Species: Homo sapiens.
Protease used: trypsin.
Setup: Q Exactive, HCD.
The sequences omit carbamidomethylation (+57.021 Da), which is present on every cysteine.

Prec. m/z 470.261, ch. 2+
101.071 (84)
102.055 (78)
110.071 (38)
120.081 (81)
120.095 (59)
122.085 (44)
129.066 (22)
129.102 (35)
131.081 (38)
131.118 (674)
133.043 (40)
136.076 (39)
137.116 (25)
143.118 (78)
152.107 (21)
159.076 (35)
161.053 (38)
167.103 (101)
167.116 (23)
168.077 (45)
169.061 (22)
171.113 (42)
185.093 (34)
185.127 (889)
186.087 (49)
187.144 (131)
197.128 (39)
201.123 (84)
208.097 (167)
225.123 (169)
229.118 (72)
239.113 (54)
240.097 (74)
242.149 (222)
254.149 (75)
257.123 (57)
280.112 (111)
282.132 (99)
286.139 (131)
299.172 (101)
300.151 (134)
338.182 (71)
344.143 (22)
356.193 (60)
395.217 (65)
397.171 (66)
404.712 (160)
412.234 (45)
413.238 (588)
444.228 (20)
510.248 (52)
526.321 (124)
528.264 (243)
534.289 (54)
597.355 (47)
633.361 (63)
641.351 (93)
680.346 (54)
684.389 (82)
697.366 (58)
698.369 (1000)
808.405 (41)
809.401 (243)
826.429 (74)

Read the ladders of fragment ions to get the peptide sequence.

The precursor m/z of 470.261 at charge 2+ translates to a neutral mass of 938.507 Da.

We read the y series from the C-terminus, starting from water plus a proton (19.018):
y1 185.127: +166.109 = R(+10.01)
y2 300.151: +115.024 = D
y3 413.238: +113.087 = L/I
y4 528.264: +115.026 = D
y5 641.351: +113.087 = L/I
y6 698.369: +57.018 = G
y7 826.429: +128.060 = Q
The whole peptide (MH+) lies 113.09 above the last y ion, matching L/I

Beginning at a proton (1.007), read the b ions from the N-terminus:
b2 242.149: +241.142 = a gap (could be L/I + Q, in either order)
b3 299.172: +57.023 = G

Calculated mass 938.506 Da; matched peptide LQGIDLDR(+10). Note that the steps do not separate L from I.

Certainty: confident
Peaks accounted for:
- 101.071: imm. Q
- 143.118: internal GI-CO
- 167.116: y1-H2O
- 171.113: internal GI
- 185.127: y1
- 186.087: internal QG
- 201.123: internal ID-CO
- 225.123: b2-NH3
- 229.118: internal ID
- 242.149: b2
- 286.139: internal GID
- 299.172: b3
- 300.151: y2
- 344.143: internal DLD
- 404.712: y7-H2O 2+
- 413.238: y3
- 528.264: y4
- 641.351: y5
- 698.369: y6
- 809.401: y7-NH3
- 826.429: y7